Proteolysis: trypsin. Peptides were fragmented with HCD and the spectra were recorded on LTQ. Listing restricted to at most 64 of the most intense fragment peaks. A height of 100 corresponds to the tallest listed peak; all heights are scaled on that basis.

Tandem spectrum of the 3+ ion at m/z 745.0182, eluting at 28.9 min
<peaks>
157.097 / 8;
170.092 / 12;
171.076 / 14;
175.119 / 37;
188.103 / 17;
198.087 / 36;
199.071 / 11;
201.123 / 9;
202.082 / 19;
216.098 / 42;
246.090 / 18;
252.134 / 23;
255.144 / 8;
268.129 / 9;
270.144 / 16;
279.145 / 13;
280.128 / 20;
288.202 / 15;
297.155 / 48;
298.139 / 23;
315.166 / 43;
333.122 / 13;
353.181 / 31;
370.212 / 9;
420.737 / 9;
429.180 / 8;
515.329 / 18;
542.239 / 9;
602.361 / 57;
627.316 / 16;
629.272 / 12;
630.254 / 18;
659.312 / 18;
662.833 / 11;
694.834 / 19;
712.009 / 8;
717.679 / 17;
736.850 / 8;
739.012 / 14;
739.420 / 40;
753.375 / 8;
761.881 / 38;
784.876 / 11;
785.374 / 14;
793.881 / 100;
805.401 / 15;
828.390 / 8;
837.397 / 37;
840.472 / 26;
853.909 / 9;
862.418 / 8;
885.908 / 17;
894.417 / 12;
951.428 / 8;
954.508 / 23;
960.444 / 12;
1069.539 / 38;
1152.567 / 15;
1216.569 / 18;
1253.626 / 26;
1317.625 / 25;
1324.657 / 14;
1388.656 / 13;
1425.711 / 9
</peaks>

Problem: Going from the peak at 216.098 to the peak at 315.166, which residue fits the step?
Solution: Observed difference: 99.068. Matching residue: valine (V). Residue mass: 99.068.

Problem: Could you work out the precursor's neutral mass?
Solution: Multiplying (m/z − 1.00728) by 3 gives a neutral mass of 2232.033 Da.

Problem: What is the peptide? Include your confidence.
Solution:
- QSVMNSPTATM(+15.99)N(+0.98)NTHSNILR (prob. 0.95)
- QSVMNSPTATM(+15.99)NN(+0.98)THSNILR (prob. 0.05)
Too few site-determining ions to place the modification firmly.

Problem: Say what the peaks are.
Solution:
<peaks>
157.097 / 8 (unassigned);
170.092 / 12 (unassigned);
171.076 / 14 (unassigned);
175.119 / 37 (y1);
188.103 / 17 (a2);
198.087 / 36 (b2-H2O);
199.071 / 11 (b2-NH3);
201.123 / 9 (unassigned);
202.082 / 19 (int(NS));
216.098 / 42 (b2);
246.090 / 18 (int(MN));
252.134 / 23 (int(PTA-H2O));
255.144 / 8 (unassigned);
268.129 / 9 (unassigned);
270.144 / 16 (int(PTA));
279.145 / 13 (unassigned);
280.128 / 20 (unassigned);
288.202 / 15 (y2);
297.155 / 48 (b3-H2O);
298.139 / 23 (b3-NH3);
315.166 / 43 (b3);
333.122 / 13 (int(MNS));
353.181 / 31 (unassigned);
370.212 / 9 (y6²⁺);
420.737 / 9 (y7²⁺);
429.180 / 8 (b4-NH3);
515.329 / 18 (y4);
542.239 / 9 (b5-H2O);
602.361 / 57 (y5);
627.316 / 16 (y11-CH4SO²⁺);
629.272 / 12 (b6-H2O);
630.254 / 18 (b6-NH3);
659.312 / 18 (y11²⁺);
662.833 / 11 (y12-CH4SO²⁺);
694.834 / 19 (y12²⁺);
712.009 / 8 (unassigned);
717.679 / 17 (unassigned);
736.850 / 8 (y13-NH3²⁺);
739.012 / 14 (prec-H2O³⁺);
739.420 / 40 (y6);
753.375 / 8 (unassigned);
761.881 / 38 (y14-CH4SO²⁺);
784.876 / 11 (y14-H2O²⁺);
785.374 / 14 (y14-NH3²⁺);
793.881 / 100 (y14²⁺);
805.401 / 15 (y15-CH4SO²⁺);
828.390 / 8 (y15-H2O²⁺);
837.397 / 37 (y15²⁺);
840.472 / 26 (y7);
853.909 / 9 (unassigned);
862.418 / 8 (y16-CH4SO²⁺);
885.908 / 17 (y16-NH3²⁺);
894.417 / 12 (y16²⁺);
951.428 / 8 (y17-NH3²⁺);
954.508 / 23 (y8);
960.444 / 12 (unassigned);
1069.539 / 38 (y9);
1152.567 / 15 (y10-CH4SO);
1216.569 / 18 (y10);
1253.626 / 26 (y11-CH4SO);
1317.625 / 25 (y11);
1324.657 / 14 (y12-CH4SO);
1388.656 / 13 (y12);
1425.711 / 9 (y13-CH4SO)
</peaks>

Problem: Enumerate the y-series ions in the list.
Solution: y1, y2, y4, y5, y6, y7, y8, y9, y10, y11, y12, y14, y15 and y16.

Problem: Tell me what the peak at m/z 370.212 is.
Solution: m/z 370.212 is y6²⁺: the last 6 residues (HSNILR), charge 2+.